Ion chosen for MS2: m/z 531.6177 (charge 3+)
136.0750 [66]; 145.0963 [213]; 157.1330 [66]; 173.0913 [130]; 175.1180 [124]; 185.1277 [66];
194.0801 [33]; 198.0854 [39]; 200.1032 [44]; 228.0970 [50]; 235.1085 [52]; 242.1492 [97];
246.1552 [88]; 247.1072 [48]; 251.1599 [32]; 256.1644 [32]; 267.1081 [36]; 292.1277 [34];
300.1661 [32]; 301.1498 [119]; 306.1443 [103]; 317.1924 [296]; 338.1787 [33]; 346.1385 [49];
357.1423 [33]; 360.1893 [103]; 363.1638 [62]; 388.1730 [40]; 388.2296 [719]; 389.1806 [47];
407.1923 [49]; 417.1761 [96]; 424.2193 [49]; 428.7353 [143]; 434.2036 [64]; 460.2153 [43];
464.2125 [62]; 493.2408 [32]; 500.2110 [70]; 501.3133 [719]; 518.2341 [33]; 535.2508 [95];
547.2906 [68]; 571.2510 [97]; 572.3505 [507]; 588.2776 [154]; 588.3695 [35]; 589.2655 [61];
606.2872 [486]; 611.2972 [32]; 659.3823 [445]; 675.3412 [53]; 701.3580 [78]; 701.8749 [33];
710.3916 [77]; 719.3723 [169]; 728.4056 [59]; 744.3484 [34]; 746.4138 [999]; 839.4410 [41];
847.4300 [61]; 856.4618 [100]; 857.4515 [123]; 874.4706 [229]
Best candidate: TAQYAALQSSALAAAR (confidence 0.99)
Formula: C68H113N21O23; Calculated mass: 1591.8318 Da; Matched intensity: 84%; Source protein: Carboxyl transferase domain protein (CLOSTASPAR_05439, C0D841); Protein positions: 434-449; Species: [Clostridium] asparagiforme; Measured neutral mass: 1591.831 Da; Order taken from the database: T1-A2
Fragment assignments:
136.0750,Y immonium
145.0963,a2
157.1330,internal AL-CO
173.0913,b2
175.1180,y1
185.1277,internal AL
200.1032,internal AQ
235.1085,internal YA
242.1492,internal LQ
246.1552,y2
251.1599,y5²⁺
256.1644,internal AAL
292.1277,internal QY
300.1661,y3-NH3
301.1498,b3
306.1443,internal YAA
317.1924,y3
363.1638,internal AQY
388.2296,y4
428.7353,y9-H2O²⁺
434.2036,internal AQYA
464.2125,b4
501.3133,y5
535.2508,b5
572.3505,y6
588.2776,b6-H2O
589.2655,b6-NH3
606.2872,b6
659.3823,y7
701.3580,b7-H2O
701.8749,y14-H2O²⁺
719.3723,b7
728.4056,y8-H2O
746.4138,y8
847.4300,b8
856.4618,y9-H2O
857.4515,y9-NH3
874.4706,y9

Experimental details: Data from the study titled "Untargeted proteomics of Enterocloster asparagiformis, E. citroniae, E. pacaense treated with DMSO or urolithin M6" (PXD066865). Conditions of this sample: material: cell lysate; treatment: vehicle (DMSO); time: 4 h. The digest was prepared with trypsin. Spectrometer: Orbitrap Fusion.